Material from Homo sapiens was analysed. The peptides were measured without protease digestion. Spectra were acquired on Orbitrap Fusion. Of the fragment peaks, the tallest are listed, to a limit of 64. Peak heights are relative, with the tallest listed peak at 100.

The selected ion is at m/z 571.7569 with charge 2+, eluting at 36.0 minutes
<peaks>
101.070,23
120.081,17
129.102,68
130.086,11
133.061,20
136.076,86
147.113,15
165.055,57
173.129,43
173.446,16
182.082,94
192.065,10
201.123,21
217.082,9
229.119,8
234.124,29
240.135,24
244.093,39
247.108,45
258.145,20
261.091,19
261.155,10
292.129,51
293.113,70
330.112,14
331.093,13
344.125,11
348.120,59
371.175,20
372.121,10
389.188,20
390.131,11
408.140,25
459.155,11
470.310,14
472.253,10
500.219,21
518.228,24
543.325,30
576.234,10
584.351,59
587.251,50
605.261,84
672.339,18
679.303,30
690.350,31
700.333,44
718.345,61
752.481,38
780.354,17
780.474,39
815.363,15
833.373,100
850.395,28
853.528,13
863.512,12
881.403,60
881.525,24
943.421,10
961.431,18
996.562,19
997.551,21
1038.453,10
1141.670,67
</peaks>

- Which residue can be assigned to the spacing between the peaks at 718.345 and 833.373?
  The difference is 115.028, which corresponds to aspartate (D), residue mass 115.027.

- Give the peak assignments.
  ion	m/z
y1	182.082
b2	258.145
b3	389.188
b4	518.228
b5	605.261
b6	718.345
b7	833.373
b8	961.431
y2-H2O	292.129
y2-NH3	293.113
y3-NH3	408.140
b2-H2O	240.135
b3-H2O	371.175
b4-H2O	500.219
b5-H2O	587.251
b6-H2O	700.333
b7-H2O	815.363
b8-H2O	943.421
a6	690.350
int MES-H2O	330.112
int MES	348.120
int EME-H2O	372.121
int EME	390.131
immonium Q	101.070
immonium Y	136.076

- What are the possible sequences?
  KEMESIDQY
Confidence in the match: very high, 99%
Other candidates: none
Looks chimeric with: SILRNPVTNK (2+), giving y1 147.113, b2 201.123, y2 261.155, b4 470.310, b5 584.351, b7 780.474, b8 881.525